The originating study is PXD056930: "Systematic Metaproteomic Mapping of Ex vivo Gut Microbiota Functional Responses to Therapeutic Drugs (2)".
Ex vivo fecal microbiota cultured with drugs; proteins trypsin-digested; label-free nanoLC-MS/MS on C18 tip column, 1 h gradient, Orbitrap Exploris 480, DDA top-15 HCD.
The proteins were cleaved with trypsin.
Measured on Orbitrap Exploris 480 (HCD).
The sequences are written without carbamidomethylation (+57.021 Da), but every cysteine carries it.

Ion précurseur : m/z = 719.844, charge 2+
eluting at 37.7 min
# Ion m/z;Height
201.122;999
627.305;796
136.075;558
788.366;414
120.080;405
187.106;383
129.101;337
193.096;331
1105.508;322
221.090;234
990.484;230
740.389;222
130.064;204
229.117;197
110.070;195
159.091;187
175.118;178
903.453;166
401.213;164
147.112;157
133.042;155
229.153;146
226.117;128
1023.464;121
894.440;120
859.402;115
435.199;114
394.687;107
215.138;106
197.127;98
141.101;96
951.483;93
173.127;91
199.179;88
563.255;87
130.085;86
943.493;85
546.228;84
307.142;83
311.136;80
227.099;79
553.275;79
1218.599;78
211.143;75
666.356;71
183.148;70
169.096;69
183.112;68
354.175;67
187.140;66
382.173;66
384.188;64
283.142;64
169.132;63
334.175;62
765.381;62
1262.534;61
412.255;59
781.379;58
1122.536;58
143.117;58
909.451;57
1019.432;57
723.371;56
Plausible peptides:
  GYLDSYIPEPER (0.99)
PTMs: none
Monoisotopic mass: 1437.6776 Da
Intensity explained: 33%
Cleavages seen: 8 of 11
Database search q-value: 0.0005
Residues whose order the peaks leave open: G1-Y2, P8-E9, P10-E11
Peak annotations: 136.08 -> immonium Y, 175.12 -> y1, 193.10 -> a2, 221.09 -> b2, 334.18 -> b3, 384.19 -> y3-NH3, 401.21 -> y3, 627.31 -> y5, 723.37 -> y6-NH3, 740.39 -> y6, 903.45 -> y7, 990.48 -> y8, 1105.51 -> y9, 1218.60 -> y10